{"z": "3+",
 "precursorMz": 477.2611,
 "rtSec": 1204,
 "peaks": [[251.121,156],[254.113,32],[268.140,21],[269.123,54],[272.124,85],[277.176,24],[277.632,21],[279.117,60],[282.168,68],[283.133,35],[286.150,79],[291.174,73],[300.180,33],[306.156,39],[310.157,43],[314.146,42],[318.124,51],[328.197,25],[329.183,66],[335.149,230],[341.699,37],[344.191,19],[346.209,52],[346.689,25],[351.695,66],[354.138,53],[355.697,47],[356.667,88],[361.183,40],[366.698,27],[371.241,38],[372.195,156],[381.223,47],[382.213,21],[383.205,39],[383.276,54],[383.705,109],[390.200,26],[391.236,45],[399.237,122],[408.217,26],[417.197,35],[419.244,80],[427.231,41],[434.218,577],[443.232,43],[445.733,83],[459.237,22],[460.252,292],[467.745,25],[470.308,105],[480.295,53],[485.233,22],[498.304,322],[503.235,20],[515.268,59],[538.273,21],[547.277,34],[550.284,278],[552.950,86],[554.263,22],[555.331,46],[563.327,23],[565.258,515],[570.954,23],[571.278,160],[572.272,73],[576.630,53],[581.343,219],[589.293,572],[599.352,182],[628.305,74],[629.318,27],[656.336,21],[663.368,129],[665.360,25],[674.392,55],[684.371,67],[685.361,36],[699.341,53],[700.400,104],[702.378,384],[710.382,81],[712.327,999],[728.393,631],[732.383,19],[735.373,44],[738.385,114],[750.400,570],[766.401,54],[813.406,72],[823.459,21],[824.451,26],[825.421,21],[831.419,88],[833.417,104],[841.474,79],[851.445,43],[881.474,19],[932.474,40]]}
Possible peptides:
* ERLVTELENQAK (99%)
Modified residues: none
Calculated monoisotopic mass: 1428.7573 Da
Precursor mass error: +2.9 ppm
Bonds covered: 8 of 11
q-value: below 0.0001
Observed mass: 1428.761 Da
Fragment annotation:
b2-H2O	268.140
b2-NH3	269.123
b2	286.150
b5-H2O 2+	291.174
b5 2+	300.180
NQA internal	314.146
y3-H2O	328.197
y3-NH3	329.183
y3	346.209
y6 2+	351.695
b6-H2O 2+	355.697
a3	371.241
b3-H2O	381.223
b3-NH3	382.213
b3	399.237
y4	460.252
a4	470.308
b4-H2O	480.295
LENQ internal	485.233
b4	498.304
y5-H2O	571.278
y5-NH3	572.272
b5-H2O	581.343
y5	589.293
b5	599.352
y6-H2O	684.371
a6	700.400
y6	702.378
b6-H2O	710.382
b6	728.393
y7-H2O	813.406
b7-H2O	823.459
b7-NH3	824.451
y7	831.419
b7	841.474
y8	932.474
Likely interfering peptide: EIFMVC[+57.0215]R [z=2] - y2 335.149, b3 390.200, y3 434.218, y4 565.258, y5 712.327

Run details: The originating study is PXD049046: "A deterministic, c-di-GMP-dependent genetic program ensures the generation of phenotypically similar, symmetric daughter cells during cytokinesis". Organism of origin: Myxococcus xanthus. Sample conditions: material: cells; treatment: biotin 100 µM and cephalexin 35 µg/ml; time: 4 h; medium: 1% CTT liquid medium; extract: streptavidin enrichment of biotinylated proteins, on-bead tryptic digest. Protease: trypsin. Tandem mass spectra were obtained on Orbitrap Exploris 480 by means of HCD fragmentation.